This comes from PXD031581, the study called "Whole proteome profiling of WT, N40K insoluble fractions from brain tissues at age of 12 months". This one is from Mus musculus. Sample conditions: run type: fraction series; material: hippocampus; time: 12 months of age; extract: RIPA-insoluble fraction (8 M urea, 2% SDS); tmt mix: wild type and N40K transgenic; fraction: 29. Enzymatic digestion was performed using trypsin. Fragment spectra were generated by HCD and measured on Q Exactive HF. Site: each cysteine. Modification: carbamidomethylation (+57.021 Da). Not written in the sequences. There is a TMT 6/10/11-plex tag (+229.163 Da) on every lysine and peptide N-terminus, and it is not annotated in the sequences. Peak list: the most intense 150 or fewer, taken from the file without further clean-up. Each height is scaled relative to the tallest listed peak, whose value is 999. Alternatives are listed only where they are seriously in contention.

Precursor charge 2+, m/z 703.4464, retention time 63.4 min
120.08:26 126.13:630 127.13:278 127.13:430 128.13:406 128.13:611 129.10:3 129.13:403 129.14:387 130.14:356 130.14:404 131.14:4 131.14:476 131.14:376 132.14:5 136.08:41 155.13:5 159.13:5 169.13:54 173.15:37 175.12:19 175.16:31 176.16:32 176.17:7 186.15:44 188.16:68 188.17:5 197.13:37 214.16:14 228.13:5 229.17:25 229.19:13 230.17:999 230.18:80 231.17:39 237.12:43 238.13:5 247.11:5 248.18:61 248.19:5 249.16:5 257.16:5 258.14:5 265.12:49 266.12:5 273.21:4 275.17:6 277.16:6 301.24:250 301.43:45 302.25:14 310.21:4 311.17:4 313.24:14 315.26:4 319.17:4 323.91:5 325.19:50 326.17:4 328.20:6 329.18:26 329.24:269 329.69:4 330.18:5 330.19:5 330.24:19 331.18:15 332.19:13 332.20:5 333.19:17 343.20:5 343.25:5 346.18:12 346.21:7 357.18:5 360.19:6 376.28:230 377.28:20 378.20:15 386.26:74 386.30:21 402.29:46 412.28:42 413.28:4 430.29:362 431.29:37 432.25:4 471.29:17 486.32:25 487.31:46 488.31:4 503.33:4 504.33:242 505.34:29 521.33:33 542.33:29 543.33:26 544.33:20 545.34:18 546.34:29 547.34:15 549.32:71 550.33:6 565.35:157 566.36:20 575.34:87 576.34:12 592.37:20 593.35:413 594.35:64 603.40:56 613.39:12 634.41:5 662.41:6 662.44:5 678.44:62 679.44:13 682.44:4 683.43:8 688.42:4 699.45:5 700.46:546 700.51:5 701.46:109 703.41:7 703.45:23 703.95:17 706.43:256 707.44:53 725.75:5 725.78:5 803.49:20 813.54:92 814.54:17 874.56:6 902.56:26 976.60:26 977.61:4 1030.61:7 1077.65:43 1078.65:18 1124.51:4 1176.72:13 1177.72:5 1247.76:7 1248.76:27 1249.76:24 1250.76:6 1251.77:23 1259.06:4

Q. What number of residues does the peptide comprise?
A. Peptide length = 8 residues.

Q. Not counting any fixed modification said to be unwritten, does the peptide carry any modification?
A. No, there is none to report.

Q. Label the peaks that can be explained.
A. 376.28 y1; 504.33 y2; 603.40 y3; 700.46 y4; 813.54 y5; 976.60 y6; 1077.65 y7; 329.24 b1; 430.29 b2; 593.35 b3; 706.43 b4; 803.49 b5; 902.56 b6; 1030.61 b7; 486.32 y2-H2O; 487.31 y2-NH3; 682.44 y4-H2O; 683.43 y4-NH3; 412.28 b2-H2O; 575.34 b3-H2O; 688.42 b4-H2O; 301.24 a1; 402.29 a2; 565.35 a3; 678.44 a4; 874.56 a6; 703.45 prec++; 169.13 internal PV-CO; 197.13 internal PV; 228.13 internal VQ; 237.12 internal TY-CO; 247.11 internal TY-H2O; 249.16 internal YL-CO; 265.12 internal TY; 277.16 internal YL; 310.21 internal LPV; 325.19 internal PVQ; 360.19 internal TYL-H2O; 378.20 internal TYL; 136.08 Imm-Y; 230.17 intact tag; 126.13 reporter ion; 127.13 reporter ion; 127.13 reporter ion; 128.13 reporter ion; 128.13 reporter ion; 129.13 reporter ion; 129.14 reporter ion; 130.14 reporter ion; 130.14 reporter ion; 131.14 reporter ion; 131.14 reporter ion; 131.14 reporter ion; 132.14 reporter ion 13C; 231.17 intact tag 13C; 238.13 internal TY-CO 13C; 266.12 internal TY 13C; 302.25 a1 13C; 377.28 y1 13C; 413.28 b2-H2O 13C; 431.29 b2 13C; 488.31 y2-NH3 13C; 505.34 y2 13C; 566.36 a3 13C; 576.34 b3-H2O 13C; 594.35 b3 13C; 679.44 a4 13C; 701.46 y4 13C; 703.95 prec++ 13C; 707.44 b4 13C; 814.54 y5 13C; 977.61 y6 13C; 1078.65 y7 13C

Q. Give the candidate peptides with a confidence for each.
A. VTYLPVQK, 0.99

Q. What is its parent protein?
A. Cysteine desulfurase (Nfs1, Q9Z1J3), residues 175 to 182.

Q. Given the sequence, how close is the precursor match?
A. That is an error of +2.6 ppm, since the calculated m/z is 703.4446.

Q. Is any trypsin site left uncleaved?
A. No missed cleavages.